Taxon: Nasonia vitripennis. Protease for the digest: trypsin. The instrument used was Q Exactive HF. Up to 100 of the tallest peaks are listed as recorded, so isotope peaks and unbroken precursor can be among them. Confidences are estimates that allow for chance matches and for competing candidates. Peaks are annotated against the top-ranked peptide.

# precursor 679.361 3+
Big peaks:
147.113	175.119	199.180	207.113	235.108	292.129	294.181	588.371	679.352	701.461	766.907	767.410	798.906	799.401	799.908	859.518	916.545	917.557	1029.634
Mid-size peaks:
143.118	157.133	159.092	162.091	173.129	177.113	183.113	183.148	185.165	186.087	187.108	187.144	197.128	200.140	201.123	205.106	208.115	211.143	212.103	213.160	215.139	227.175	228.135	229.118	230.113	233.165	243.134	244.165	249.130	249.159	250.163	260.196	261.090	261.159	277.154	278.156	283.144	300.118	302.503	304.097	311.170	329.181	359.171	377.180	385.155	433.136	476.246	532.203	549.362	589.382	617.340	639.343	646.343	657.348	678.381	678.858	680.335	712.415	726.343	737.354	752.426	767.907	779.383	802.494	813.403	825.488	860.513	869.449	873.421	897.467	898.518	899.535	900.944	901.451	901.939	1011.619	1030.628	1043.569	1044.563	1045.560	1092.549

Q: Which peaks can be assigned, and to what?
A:
147.113 → y1
260.196 → y2
187.144 → y3^2
588.371 → y6
701.461 → y7
802.494 → y8
859.518 → y9
916.545 → y10
1029.634 → y11
304.097 → b3
433.136 → b4
532.203 → b5
898.518 → y10-H2O
899.535 → y10-NH3
1011.619 → y11-H2O
228.135 → internal LGG
311.170 → internal TQV-H2O
329.181 → internal TQV
359.171 → internal FTQ-H2O
377.180 → internal FTQ
1030.628 → y11 M+1

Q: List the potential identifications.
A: GDMEVFTQVLGGTLGSAILK (confidence 99%)